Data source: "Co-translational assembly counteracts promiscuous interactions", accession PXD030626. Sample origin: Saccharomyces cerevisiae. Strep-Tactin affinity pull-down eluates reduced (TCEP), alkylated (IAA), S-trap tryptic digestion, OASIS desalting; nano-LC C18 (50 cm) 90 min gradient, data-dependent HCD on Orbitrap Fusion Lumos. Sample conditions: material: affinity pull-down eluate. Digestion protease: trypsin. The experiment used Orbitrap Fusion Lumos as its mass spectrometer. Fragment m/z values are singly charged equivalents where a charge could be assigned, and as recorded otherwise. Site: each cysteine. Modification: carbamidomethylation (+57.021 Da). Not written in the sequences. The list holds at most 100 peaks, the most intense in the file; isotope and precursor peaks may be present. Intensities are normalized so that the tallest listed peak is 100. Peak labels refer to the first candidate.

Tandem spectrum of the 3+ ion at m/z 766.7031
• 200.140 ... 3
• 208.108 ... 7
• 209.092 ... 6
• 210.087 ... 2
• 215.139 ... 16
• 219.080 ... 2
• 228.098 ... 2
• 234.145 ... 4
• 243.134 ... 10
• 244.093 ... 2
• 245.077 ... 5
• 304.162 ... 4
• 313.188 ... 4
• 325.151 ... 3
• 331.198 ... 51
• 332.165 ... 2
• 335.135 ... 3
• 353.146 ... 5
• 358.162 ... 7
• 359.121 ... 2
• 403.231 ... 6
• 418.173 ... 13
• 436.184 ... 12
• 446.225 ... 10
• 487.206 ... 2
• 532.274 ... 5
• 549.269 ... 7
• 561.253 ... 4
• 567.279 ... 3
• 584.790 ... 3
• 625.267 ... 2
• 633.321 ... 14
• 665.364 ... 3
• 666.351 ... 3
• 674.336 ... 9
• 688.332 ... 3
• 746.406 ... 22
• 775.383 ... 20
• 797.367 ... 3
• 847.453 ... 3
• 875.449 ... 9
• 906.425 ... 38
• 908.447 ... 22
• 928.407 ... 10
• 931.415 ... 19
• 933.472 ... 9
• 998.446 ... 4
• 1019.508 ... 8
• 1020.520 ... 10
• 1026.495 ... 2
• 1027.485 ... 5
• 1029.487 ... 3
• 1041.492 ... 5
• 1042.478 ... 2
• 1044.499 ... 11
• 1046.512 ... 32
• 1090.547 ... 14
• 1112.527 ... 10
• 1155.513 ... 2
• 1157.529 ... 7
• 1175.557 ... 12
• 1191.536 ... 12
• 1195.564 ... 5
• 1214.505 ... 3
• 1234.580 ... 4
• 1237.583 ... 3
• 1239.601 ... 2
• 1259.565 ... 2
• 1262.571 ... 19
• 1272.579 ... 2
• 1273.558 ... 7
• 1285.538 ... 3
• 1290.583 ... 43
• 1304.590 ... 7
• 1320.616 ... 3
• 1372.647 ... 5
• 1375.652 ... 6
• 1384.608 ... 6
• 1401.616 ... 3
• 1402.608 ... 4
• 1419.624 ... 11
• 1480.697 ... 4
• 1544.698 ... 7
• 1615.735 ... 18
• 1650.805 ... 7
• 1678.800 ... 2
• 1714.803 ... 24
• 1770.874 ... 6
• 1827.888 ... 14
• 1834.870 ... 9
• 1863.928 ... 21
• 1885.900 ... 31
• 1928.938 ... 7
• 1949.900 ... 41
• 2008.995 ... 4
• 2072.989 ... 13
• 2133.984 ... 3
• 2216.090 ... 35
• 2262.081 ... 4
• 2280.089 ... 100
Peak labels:
* 234.145 = y2 +SK
* 331.198 = y3 +P
* 446.225 = y4 +D
* 561.253 = y5 +D
* 674.336 = y6 +L
* 775.383 = y7 +T
* 906.425 = y8 +M
* 1019.508 = y9 +I
* 1090.547 = y10 +A
* 1237.583 = y11 +M[+15.9949]
* 1544.698 = y14 +GD[+21.9819]I
* 1615.735 = y15 +A
* 1714.803 = y16 +V
* 1827.888 = y17 +I
* 1928.938 = y18 +T
* 2072.989 = y20 +GS
* 313.188 = y3-H2O
* 1480.697 = y14-CH4SO
* 1650.805 = y16-CH4SO
* 2008.995 = y20-CH4SO
* 208.108 = b2-H2O
* 209.092 = b2-NH3
* 353.146 = b4-NH3
* 567.279 = b6-NH3
* 665.364 = b7-H2O
* 666.351 = b7-NH3
* 931.415 = b10-NH3
* 1044.499 = b11-NH3
* 1191.536 = b12-NH3
* 1262.571 = b13-NH3
* 1375.652 = b14-NH3
* 1834.870 = b18-H2O
* 1949.900 = b19-H2O
* 2133.984 = b21-H2O
* 332.165 = IM[+15.9949]A internal
Best hit: QPGSTIVAGDIM[+15.9949]AIMTLDDPSK + a sodium ion in place of a proton (+21.982 Da) (site open), 90%
Neutral mass: 2297.087 Da